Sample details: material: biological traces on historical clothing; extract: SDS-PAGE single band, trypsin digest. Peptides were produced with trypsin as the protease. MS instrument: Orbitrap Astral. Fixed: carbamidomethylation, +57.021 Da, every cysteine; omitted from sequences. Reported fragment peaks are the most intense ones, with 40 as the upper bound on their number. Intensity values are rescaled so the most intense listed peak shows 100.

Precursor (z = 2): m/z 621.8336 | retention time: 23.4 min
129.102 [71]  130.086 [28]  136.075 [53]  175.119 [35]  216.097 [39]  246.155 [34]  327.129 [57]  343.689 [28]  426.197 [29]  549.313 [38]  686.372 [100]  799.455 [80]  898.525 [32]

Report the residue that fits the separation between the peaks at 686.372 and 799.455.
Difference 113.083, in line with leucine or isoleucine (L/I) (residue mass 113.084).

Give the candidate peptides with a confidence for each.
GGTEVIHINFR
Confidence: firm

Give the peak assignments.
175.119 (y1), 216.097 (b3), 327.129 (b4-H2O), 343.689 (y5²⁺), 426.197 (b5-H2O), 549.313 (y4), 686.372 (y5), 799.455 (y6), 898.525 (y7)

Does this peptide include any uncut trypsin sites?
Zero missed sites.